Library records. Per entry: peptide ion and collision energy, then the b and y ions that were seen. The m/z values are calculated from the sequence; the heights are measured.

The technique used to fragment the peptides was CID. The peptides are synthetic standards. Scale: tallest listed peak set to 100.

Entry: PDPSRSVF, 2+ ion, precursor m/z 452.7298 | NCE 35
166.086	5	y1
213.087	39	b2
346.690	36	y6++
370.190	20	b7++
404.203	2	y7++
595.320	2	y5
692.373	100	y6
739.373	7	b7
807.400	5	y7

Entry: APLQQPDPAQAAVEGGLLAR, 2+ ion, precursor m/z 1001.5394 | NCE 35
359.240	2	y3
410.240	6	b4
529.346	2	y5
538.298	23	b5
586.367	14	y6
626.854	1	y13++
715.410	16	y7
732.894	13	y15++
750.378	28	b7
796.923	5	y16++
814.478	9	y8
860.952	7	y17++
885.515	11	y9
917.495	6	y18++
918.468	7	b9
956.552	15	y10
966.021	5	y19++
1046.526	4	b10
1084.611	8	y11
1117.564	3	b11
1155.648	2	y12
1188.601	3	b12
1252.701	65	y13
1287.669	5	b13
1367.728	4	y14
1416.712	5	b14
1464.781	100	y15
1592.839	7	y16
1643.839	1	b17
1827.960	2	b19

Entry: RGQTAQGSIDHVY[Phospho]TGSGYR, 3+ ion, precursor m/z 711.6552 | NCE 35
338.182	3	y2
342.188	2	b3
350.180	2	b7++
393.696	1	b8++
395.204	6	y3
443.236	3	b4
482.236	10	y4
491.705	6	y8++
507.752	1	b10++
514.273	8	b5
539.257	13	y5
560.235	53	y9++
576.281	100	b11++
617.748	27	y10++
625.815	48	b12++
640.305	27	y6
642.332	12	b6
674.290	6	y11++
699.353	87	b7
717.806	3	y12++
746.317	6	y13++
747.330	23	b13++
786.385	13	b8
797.854	4	b14++
826.365	5	b15++
845.865	3	y15++
869.881	2	b16++
883.335	97	y7
896.389	1	y16++
898.392	8	b17++
899.469	26	b9
979.923	12	b18++
982.403	50	y8
988.929	8	y18++
1014.496	82	b10
1119.462	6	y9
1151.555	8	b11
1234.489	6	y10
1250.624	1	b12

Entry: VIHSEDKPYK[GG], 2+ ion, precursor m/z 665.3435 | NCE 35
261.156	4	y1
341.164	1	b6++
350.219	8	b3
437.251	3	b4
490.738	1	y7++
521.272	7	y3
535.269	1	b9++
559.267	100	y8++
566.293	6	b5
615.809	2	y9++
649.367	3	y4
681.320	4	b6
764.394	5	y5
809.415	5	b7
893.436	7	y6
980.468	20	y7
1069.531	6	b9
1117.527	2	y8

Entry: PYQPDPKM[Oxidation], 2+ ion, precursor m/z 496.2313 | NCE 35
166.053	7	y1
261.123	15	b2
294.148	1	y2
389.182	63	b3
391.201	100	y3
413.708	3	b7++
447.705	1	y7++
601.262	83	b5
603.281	52	y5
731.339	8	y6
826.409	7	b7
894.403	2	y7

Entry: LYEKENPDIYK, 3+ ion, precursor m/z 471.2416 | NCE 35
147.113	3	y1
277.155	30	b2
310.176	8	y2
318.174	77	y5++
332.171	3	b5++
375.195	20	y6++
389.193	61	b6++
406.197	12	b3
423.260	13	y3
437.719	5	b7++
439.716	2	y7++
495.232	3	b8++
503.764	14	y8++
534.292	2	b4
538.287	10	y4
551.774	4	b9++
568.285	64	y9++
633.306	3	b10++
635.340	100	y5
649.817	59	y10++
663.335	1	b5
777.378	28	b6

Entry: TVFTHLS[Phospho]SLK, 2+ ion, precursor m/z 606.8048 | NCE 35
201.123	16	b2
260.197	3	y2
293.653	1	b5++
314.159	1	y5++
347.229	7	y3
348.192	8	b3
350.195	2	b6++
382.689	3	y6++
433.213	4	y7++
449.239	12	b4
477.210	2	b8++
506.747	100	y8++
514.227	32	y4
556.281	12	y9++
586.298	15	b5
627.311	5	y5
699.382	10	b6
764.370	12	y6
865.418	20	y7
866.381	6	b7
953.413	2	b8
1012.486	28	y8
1066.497	7	b9